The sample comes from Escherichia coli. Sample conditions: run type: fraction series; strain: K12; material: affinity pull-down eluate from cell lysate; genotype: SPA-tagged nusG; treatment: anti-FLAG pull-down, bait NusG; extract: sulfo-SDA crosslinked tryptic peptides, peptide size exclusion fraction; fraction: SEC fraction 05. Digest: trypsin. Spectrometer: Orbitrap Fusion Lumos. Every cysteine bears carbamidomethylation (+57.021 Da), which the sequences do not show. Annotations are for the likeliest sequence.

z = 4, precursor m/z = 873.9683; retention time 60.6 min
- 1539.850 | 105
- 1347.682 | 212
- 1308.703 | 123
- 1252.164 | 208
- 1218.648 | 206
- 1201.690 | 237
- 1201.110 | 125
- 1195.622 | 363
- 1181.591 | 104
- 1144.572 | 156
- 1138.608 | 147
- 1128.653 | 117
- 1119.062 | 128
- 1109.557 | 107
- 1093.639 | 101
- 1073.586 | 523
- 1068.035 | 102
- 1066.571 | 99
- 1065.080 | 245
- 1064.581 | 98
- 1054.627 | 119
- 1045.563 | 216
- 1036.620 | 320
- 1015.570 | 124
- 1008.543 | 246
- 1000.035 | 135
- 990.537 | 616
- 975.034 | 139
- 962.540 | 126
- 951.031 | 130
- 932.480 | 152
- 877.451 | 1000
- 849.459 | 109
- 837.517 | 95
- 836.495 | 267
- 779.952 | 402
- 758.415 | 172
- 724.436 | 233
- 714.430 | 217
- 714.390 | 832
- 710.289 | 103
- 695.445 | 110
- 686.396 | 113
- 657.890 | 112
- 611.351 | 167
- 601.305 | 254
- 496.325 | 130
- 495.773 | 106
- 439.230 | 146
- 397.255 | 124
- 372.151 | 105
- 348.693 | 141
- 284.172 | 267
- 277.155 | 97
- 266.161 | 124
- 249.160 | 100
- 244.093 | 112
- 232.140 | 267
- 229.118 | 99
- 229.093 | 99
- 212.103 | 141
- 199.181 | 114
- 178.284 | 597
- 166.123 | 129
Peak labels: y2 +HK at 284.172; y3 +L at 397.255; y4 +V at 496.325; y5 +D at 611.351; y6 +L at 724.436; y7 +L at 837.517; y9 +QQ at 1093.639; y13 at 1539.850; y19++ at 1073.586; y21++ +DE at 1195.622; y22++ +L at 1252.164; y23++ +I at 1308.703; b6 at 601.305; b7 +L at 714.390; b8 +Y at 877.451; b8++ at 439.230; b9 +I at 990.537; b9++ at 495.773; b11 +LD at 1218.648; b12 +E at 1347.682; y2-H2O at 266.161; y19-H2O++ at 1064.581; y19-NH3++ at 1065.080; b7-H2O++ at 348.693; a7 at 686.396; a8 at 849.459; a9 at 962.540; int(LD) at 229.118; int(LY-CO) at 249.160; int(LY) at 277.155
Ranking:
  RGTGQTLYILDEPTTGLHFADIQQLLDVLHK	99%
Chemical formula: C157H250N42O48
Precursor mass error: +0.8 ppm
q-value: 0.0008
Protein's organism: Escherichia coli
Observed mass: 3491.844 Da